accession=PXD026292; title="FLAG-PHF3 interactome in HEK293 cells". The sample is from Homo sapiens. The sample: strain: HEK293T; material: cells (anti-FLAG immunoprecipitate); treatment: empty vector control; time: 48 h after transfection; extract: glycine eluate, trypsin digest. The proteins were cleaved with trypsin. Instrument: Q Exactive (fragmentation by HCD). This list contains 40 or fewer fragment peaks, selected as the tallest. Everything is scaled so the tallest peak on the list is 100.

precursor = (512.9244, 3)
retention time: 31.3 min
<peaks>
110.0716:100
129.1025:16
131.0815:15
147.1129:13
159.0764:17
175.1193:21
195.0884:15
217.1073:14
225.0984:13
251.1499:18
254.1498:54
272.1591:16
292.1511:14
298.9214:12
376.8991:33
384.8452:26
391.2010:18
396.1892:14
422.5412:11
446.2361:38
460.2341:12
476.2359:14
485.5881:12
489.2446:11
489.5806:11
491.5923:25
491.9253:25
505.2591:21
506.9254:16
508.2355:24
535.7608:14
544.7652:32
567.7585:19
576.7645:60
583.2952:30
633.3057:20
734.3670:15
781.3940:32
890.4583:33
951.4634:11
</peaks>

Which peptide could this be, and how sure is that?
ASLLHSM[Oxidation]PTHSSPR (99%)

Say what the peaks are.
110.07 -> imm H | 131.08 -> a2 | 159.08 -> b2 | 175.12 -> y1 | 225.10 -> int HS | 251.15 -> int LH | 254.15 -> b3-18 | 272.16 -> b3 | 292.15 -> y5^2 | 391.20 -> y7^2 | 422.54 -> y11^3 | 446.24 -> y4 | 460.23 -> y12^3 | 476.24 -> y9-64^2 | 489.24 -> y13^3 | 489.58 -> y13^3+i | 491.59 -> parent-64^3 | 491.93 -> parent-64^3+i | 506.93 -> parent-18^3 | 508.24 -> y9^2 | 544.77 -> y10-64^2 | 567.76 -> y10-18^2 | 576.76 -> y10^2 | 583.30 -> y5 | 633.31 -> b12^2 | 781.39 -> y7 | 951.46 -> y9-64